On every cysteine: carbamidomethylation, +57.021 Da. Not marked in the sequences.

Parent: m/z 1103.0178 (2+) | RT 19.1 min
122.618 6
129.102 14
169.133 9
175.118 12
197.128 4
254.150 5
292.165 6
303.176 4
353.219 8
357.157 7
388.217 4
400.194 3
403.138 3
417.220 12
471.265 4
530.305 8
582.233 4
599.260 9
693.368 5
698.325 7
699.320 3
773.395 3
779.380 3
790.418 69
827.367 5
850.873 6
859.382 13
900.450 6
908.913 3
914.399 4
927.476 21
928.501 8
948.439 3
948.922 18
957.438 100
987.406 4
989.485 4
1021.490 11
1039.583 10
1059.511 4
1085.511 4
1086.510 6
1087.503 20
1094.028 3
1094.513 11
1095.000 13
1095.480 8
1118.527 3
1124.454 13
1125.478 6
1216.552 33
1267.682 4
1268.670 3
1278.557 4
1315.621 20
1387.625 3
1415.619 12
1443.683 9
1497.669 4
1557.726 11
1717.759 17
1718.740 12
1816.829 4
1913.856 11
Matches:
1) YKPVCNQVECHPYLNQR (confidence 99%)
Modifications: only the fixed ones
Calculated monoisotopic mass: 2204.0255 Da
Precursor mass error: -2.0 ppm
Bonds covered: 16 of 16
Order taken from the database: none
Peak labels:
122.618 6 unknown
129.102 14 unknown
169.133 9 int PV-CO
175.118 12 y1
197.128 4 int PV
254.150 5 unknown
292.165 6 b2
303.176 4 y2
353.219 8 unknown
357.157 7 int PVC
388.217 4 unknown
400.194 3 y3-NH3
403.138 3 int CNQ
417.220 12 y3
471.265 4 b4-NH3
530.305 8 y4
582.233 4 unknown
599.260 9 int PVCNQ
693.368 5 y5
698.325 7 int PVCNQV
699.320 3 unknown
773.395 3 y6-NH3
779.380 3 unknown
790.418 69 y6
827.367 5 unknown
850.873 6 y13-NH3++
859.382 13 y13++
900.450 6 unknown
908.913 3 y14++
914.399 4 unknown
927.476 21 y7
928.501 8 unknown
948.439 3 y15-H2O++
948.922 18 y15-NH3++
957.438 100 y15++
987.406 4 unknown
989.485 4 b8
1021.490 11 y16++
1039.583 10 unknown
1059.511 4 unknown
1085.511 4 unknown
1086.510 6 unknown
1087.503 20 y8
1094.028 3 parent-H2O++
1094.513 11 parent-NH3++
1095.000 13 unknown
1095.480 8 unknown
1118.527 3 b9
1124.454 13 unknown
1125.478 6 unknown
1216.552 33 y9
1267.682 4 unknown
1268.670 3 unknown
1278.557 4 b10
1315.621 20 y10
1387.625 3 a11
1415.619 12 b11
1443.683 9 y11
1497.669 4 unknown
1557.726 11 y12
1717.759 17 y13
1718.740 12 unknown
1816.829 4 y14
1913.856 11 y15

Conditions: Sample from Bos taurus. Conditions of this sample: strain: Holstein; material: rumen epithelium. Protease: trypsin. Instrument = Q Exactive HF; fragmentation = HCD.